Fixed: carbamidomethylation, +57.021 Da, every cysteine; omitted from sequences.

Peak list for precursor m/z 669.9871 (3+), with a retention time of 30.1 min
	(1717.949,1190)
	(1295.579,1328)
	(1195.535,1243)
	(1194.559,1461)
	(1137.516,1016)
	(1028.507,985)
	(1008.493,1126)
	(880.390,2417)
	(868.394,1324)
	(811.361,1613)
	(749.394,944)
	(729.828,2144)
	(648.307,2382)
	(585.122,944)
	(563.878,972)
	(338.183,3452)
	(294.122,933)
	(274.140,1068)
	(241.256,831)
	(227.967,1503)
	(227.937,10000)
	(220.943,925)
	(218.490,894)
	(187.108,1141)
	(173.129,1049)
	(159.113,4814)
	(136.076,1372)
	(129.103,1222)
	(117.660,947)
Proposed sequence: SVSLYYTGEKGQNQDYR (confidence 0.99)
PTMs: none
Chemical formula: C87H130N24O31
Matched intensity: 49%
Bond coverage: 10 of 16
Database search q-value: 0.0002
Peak annotations: imm. Y at 136.076 | a2 at 159.113 | b2 at 187.108 | b3 at 274.140 | y2 at 338.183 | y11(2+) at 648.307 | y12(2+) at 729.828 | y13(2+) at 811.361 | y7 at 880.390 | y8 at 1008.493 | y9 at 1137.516 | y10 at 1194.559 | y11 at 1295.579

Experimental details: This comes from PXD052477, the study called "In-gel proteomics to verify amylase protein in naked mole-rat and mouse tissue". Organisms in this study: Mus musculus and Heterocephalus glaber. The sample: extract: in-gel tryptic digest. Peptides were produced with trypsin as the protease. Instrument = Orbitrap Exploris 480; fragmentation = HCD.